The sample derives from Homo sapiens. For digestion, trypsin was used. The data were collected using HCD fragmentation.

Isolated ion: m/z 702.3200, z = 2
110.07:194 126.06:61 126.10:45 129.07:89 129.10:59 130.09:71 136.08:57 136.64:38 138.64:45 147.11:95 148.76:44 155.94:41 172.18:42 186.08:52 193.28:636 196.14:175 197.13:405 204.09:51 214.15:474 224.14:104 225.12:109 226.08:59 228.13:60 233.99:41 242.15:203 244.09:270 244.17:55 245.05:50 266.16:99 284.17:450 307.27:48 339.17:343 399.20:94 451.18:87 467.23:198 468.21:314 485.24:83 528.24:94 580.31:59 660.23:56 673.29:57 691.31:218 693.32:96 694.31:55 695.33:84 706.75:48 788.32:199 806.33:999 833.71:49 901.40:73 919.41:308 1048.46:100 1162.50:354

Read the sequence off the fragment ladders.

The precursor appears at m/z 702.3200 with charge 2+; its neutral mass is 1402.625 Da.

y series read C-terminus first; origin at water plus a proton (19.018):
y1 147.11: +128.09 = K
y2 284.17: +137.06 = H
y3 399.20: +115.03 = D
y4 528.24: +129.04 = E
y5 691.31: +163.07 = Y
y6 806.33: +115.02 = perhaps D
y7 919.41: +113.08 = L/I
y8 1048.46: +129.05 = E
y9 1162.50: +114.04 = N
Difference between MH+ and the last y ion: 241.13 = a gap that may be L/I + Q (this step gives no order)

Stepping through the b ions from the N-terminus, beginning from a proton (1.007):
b2 242.15: +241.14 = a gap that may be L/I + Q (this step gives no order)
b4 485.24: +243.09 = a gap that may be D + Q, or E + N, or G + W (this step gives no order)

These steps get as far as [gap 241.14]NEL[gap 115.02]YEDHK, leaving the gaps open. Any L could be I.

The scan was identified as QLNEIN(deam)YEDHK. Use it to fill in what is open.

Gap 241.14 -> QL (241.143)
Gap 115.02 -> N(deam) (115.027)
Peptide mass: 1402.636 Da (calculated).

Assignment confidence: 90%
Fragment ions:
806.33: y6
214.15: a2
284.17: y2
1162.50: y9
339.17: b3-NH3
468.21: b4-NH3
919.41: y7
244.09: NE internal
691.31: y5
242.15: b2
788.32: y6-H2O
467.23: b4-H2O
110.07: immonium H
225.12: b2-NH3
224.14: b2-H2O
1048.46: y8
266.16: y2-H2O
693.32: p-H2O++
147.11: y1
399.20: y3
528.24: y4
695.33: b6-H2O
485.24: b4
901.40: y7-H2O
130.09: y1-NH3
228.13: LN internal
129.10: y1-H2O
226.08: NE-H2O internal
580.31: b5-H2O
673.29: y5-H2O
136.08: immonium Y